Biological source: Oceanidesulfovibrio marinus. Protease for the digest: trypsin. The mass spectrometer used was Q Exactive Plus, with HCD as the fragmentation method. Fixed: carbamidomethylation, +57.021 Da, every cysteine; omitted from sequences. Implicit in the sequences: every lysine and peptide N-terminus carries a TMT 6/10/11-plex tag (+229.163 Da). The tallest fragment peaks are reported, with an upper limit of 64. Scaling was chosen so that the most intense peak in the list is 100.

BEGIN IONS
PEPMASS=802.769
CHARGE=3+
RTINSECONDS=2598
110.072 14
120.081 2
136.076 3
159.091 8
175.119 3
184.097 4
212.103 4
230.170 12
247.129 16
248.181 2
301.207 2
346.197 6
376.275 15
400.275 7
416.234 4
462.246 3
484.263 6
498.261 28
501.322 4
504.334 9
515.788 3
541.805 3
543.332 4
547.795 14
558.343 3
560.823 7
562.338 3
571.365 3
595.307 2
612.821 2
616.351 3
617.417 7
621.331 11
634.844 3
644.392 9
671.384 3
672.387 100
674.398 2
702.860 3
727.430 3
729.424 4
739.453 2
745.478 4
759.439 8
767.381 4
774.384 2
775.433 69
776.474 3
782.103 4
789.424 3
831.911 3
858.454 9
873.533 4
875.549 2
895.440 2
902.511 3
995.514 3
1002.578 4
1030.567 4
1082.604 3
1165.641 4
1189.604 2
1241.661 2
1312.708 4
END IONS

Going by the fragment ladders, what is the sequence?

The neutral mass is 2405.285 Da for the 3+ precursor at m/z 802.769.

y ladder, starting at 19.018 for water plus a proton, read from the C-terminus:
y1 376.275: +357.257 = K(+229.16)
y2 504.334: +128.059 = Q
y3 617.417: +113.083 = L/I
y4 745.478: +128.061 = Q
y5 873.533: +128.055 = Q
y6 1002.578: +129.045 = E
y7 1165.641: +163.063 = Y
y8 1312.708: +147.067 = F
Delta (MH+ - last y): 1093.58 = a gap, left open

b series, read from the N-terminus, starting from a proton (1.007):
b1 301.207: +300.200 = A with the terminal +229.16
b(n) 858.454: +557.247 = a gap, left open
b(n) 995.514: +137.060 = H
b(n) 1241.661: +246.147 = a gap, perhaps F + V

b 995.514 plus y 1312.708 differs from the neutral mass plus two protons by 99.08 = V

Partial sequence: A[557.247]HVFYEQQLQK. L = Leu or Ile.

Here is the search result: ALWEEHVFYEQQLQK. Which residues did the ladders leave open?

557.247 Da is LWEE, whose residues add up to 557.249.
The whole peptide comes to 2405.279 Da, against 2405.285 measured.

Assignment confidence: secure
Fragment assignments: immonium H at 110.072 | immonium F at 120.081 | immonium Y at 136.076 | immonium W at 159.091 | tag ion at 230.170 | b1 at 301.207 | y1 at 376.275 | b6^2 at 498.261 | y2 at 504.334 | b7^2 at 547.795 | y3 at 617.417 | b8^2 at 621.331 | b9^2 at 702.860 | y4 at 745.478 | b10^2 at 767.381 | b5 at 858.454 | y5 at 873.533 | b12^2 at 895.440 | b6 at 995.514 | y6 at 1002.578 | y7 at 1165.641 | b8 at 1241.661 | y8 at 1312.708